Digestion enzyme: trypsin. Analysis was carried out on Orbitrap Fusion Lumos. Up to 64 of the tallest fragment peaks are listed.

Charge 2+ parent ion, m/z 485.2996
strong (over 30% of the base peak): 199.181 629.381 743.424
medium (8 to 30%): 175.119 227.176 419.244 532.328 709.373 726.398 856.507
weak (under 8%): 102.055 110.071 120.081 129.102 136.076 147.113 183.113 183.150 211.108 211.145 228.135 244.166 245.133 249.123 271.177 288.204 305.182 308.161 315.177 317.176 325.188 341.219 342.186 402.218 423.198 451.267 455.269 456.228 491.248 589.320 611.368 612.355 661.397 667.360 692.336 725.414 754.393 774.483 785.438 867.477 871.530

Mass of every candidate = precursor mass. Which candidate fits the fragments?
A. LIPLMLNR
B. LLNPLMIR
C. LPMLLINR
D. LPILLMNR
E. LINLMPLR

It is B, LLNPLMIR. Matched b and y ions: 4 for A, 9 for B, 5 for C, 3 for D and 7 for E.

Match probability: 0.99
Ion assignments: y1 = 175.119 | PL-CO internal = 183.150 | a2 = 199.181 | PL internal = 211.145 | b2 = 227.176 | LN internal = 228.135 | LM internal = 245.133 | y2-NH3 = 271.177 | y2 = 288.204 | LNP internal = 325.188 | b3 = 341.219 | PLM internal = 342.186 | y3-NH3 = 402.218 | y3 = 419.244 | PLMI internal = 455.269 | NPLM internal = 456.228 | y4 = 532.328 | y5-NH3 = 612.355 | y5 = 629.381 | y6-NH3 = 726.398 | y6 = 743.424 | y7 = 856.507